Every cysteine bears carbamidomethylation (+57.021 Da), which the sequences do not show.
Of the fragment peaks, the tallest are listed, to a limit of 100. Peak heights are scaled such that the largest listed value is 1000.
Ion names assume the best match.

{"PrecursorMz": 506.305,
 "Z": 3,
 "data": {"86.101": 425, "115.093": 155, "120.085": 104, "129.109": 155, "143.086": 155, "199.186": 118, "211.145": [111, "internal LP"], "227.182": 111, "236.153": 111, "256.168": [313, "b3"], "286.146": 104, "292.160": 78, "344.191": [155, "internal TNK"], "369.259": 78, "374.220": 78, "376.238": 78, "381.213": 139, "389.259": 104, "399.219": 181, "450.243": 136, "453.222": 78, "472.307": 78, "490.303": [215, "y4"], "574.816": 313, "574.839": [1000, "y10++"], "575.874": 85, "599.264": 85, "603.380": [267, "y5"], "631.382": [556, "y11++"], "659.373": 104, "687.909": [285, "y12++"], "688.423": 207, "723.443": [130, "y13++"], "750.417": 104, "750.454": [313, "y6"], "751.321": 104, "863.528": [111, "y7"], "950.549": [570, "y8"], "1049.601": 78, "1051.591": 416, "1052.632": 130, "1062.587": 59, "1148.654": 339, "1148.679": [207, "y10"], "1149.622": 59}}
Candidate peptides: {"AAILPTSIFLTNKK": 0.90}
Explained intensity: 48%
Cleavages seen: 9 of 13
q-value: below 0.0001
From protein: Protein arginine N-methyltransferase 5 (PRMT5, O14744)
Protein's organism: Homo sapiens

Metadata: Organism: Homo sapiens. Conditions of this sample: strain: induced pluripotent stem cell line 606A1, passage 46; material: cell lysate. The peptides come from proteins digested with trypsin. The peptides were measured on TripleTOF 5600.